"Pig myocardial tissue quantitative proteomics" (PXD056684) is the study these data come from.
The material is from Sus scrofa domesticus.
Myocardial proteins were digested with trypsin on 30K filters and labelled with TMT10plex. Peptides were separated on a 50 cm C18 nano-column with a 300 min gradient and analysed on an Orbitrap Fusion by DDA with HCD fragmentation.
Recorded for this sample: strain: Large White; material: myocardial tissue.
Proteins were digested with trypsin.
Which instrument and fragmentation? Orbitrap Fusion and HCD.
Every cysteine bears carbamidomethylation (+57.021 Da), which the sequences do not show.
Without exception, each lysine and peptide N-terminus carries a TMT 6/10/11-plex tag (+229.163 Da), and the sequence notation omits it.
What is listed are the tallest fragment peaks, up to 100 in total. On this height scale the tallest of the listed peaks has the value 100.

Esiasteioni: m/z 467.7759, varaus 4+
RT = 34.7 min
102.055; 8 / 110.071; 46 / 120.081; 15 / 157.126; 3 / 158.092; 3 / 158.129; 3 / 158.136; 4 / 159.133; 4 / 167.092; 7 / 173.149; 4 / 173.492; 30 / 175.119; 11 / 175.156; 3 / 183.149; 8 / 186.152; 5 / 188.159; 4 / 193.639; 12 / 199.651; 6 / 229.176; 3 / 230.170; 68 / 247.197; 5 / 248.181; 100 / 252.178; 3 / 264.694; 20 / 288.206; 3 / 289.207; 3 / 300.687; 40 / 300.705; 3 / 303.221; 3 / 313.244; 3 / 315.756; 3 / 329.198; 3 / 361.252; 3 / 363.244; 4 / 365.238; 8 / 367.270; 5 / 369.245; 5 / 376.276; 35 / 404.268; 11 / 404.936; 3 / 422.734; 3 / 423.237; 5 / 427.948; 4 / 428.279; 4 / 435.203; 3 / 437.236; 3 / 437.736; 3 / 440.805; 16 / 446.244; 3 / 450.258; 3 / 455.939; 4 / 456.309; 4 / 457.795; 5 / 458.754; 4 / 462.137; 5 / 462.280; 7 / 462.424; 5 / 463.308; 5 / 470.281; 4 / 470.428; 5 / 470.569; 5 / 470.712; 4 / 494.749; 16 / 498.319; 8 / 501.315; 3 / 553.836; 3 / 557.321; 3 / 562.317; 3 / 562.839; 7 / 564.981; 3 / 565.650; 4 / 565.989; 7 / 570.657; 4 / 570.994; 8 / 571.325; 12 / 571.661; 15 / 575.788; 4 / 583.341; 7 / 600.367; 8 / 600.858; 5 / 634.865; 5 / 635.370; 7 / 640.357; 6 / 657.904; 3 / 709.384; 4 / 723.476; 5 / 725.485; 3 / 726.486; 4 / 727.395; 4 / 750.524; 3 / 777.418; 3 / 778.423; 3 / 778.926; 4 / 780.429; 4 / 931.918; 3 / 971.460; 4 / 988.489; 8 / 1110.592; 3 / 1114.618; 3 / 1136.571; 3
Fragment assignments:
* 102.06 = immonium E
* 120.08 = immonium F
* 193.64 = b1 2+
* 230.17 = cleaved tag
* 300.69 = b3 2+
* 329.20 = b4 2+
* 367.27 = y2 2+
* 376.28 = y1
* 437.24 = b6 2+
* 440.81 = y3 2+
* 494.75 = b7 2+
* 498.32 = y4 2+
* 553.84 = y5-H2O 2+
* 562.84 = y5 2+
* 583.34 = b3-NH3
* 600.37 = b3
* 634.87 = y7 2+
* 635.37 = y7 2+ isotope
* 640.36 = b4-NH3
* 727.40 = b5-NH3
* 971.46 = b7-NH3
* 988.49 = b7
Proposed sequence: RVDGSEDFKK, very high, 99%
PTMs: only the fixed ones | Calculated monoisotopic mass: 1867.0772 Da | Intensity explained: 35% | Source protein: Fibrinogen gamma chain (FGG, A0A8D1JIK3) | Protein positions: 224-233 | Observed mass: 1867.074 Da | Order taken from the database: V2-D3